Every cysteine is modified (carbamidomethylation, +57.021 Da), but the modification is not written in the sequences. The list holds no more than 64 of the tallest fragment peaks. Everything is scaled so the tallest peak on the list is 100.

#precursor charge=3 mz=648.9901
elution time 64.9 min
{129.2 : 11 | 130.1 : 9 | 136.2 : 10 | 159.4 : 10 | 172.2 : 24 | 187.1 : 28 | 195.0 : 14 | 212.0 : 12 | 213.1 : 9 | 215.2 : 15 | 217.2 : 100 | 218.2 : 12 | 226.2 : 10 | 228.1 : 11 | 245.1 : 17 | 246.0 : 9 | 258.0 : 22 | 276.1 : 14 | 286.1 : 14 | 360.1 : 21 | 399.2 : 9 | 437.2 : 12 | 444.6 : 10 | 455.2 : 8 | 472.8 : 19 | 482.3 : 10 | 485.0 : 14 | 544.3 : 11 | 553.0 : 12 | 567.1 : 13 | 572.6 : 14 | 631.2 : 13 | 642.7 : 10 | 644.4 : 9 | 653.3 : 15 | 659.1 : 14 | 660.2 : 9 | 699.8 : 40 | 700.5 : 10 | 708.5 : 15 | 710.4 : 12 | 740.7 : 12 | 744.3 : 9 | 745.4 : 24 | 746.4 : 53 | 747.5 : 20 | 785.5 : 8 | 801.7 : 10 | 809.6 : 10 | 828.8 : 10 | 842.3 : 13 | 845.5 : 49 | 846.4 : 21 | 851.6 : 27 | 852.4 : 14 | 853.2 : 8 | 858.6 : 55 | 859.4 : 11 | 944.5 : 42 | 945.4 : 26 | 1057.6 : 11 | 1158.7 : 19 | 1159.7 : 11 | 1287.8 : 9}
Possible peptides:
1) MLDAVQETIVVSDMHTR [high]
Modifications: none
Formula: C81H137N23O28S2
Calculated mass: 1943.9445 Da
Error: +2.0 ppm
Share of listed intensity explained: 44%
Backbone bonds with an ion: 11 of 16
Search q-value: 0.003
Measured neutral mass: 1943.948 Da
Order taken from the database: M1-L2, A4-V5, S12-D13, M14-H15, T16-R17
What each peak is:
217.2: a2
245.1: b2
276.1: y2
360.1: b3
472.8: y8^2 or y12^3
544.3: y4
699.8: y12-18^2 or y12-17^2
708.5: y12^2
746.4: y6
747.5: y6 M+1
845.5: y7
846.4: y7 M+1
944.5: y8
945.4: y8 M+1
1057.6: y9
1158.7: y10
1159.7: y10 M+1
1287.8: y11

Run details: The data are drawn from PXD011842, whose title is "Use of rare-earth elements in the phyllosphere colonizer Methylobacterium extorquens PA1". The biological source of the sample is Methylorubrum extorquens PA1. Sample conditions: strain: PA1; material: bacterial cells. Peptides were generated by digestion with trypsin. Spectra from Orbitrap Fusion, fragmentation method HCD. Fragment m/z values are accurate only to about 0.5.